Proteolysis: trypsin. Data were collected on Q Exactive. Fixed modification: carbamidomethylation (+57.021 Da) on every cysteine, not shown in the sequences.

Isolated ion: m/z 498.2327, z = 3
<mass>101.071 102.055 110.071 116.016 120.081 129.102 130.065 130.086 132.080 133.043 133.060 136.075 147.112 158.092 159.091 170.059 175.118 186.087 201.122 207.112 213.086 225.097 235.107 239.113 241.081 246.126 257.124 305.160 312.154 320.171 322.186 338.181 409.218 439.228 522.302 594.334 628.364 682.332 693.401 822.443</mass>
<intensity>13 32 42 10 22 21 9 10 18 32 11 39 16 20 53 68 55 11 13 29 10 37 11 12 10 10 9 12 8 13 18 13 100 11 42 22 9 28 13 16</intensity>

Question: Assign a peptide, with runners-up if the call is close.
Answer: ISHTQEDCLSFR (0.99)

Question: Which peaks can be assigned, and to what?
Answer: 101.071 = imm(Q); 102.055 = imm(E); 110.071 = imm(H); 120.081 = imm(F); 133.043 = imm(C(cam)); 158.092 = y1-NH3; 175.118 = y1; 201.122 = b2; 207.112 = int SF-CO; 225.097 = int SH; 235.107 = int SF; 239.113 = int HT; 305.160 = y2-NH3; 320.171 = b3-H2O; 322.186 = y2; 338.181 = b3; 409.218 = y3; 439.228 = b4; 522.302 = y4; 682.332 = y5

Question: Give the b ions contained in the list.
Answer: b2, b3 and b4.

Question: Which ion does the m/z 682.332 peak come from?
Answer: m/z 682.332 is due to y5, that is, the last 5 residues (CLSFR), charge 1+.

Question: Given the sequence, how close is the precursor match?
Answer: m/z calculated: 498.2332. Resulting error: -0.9 ppm.

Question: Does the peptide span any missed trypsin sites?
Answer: None present.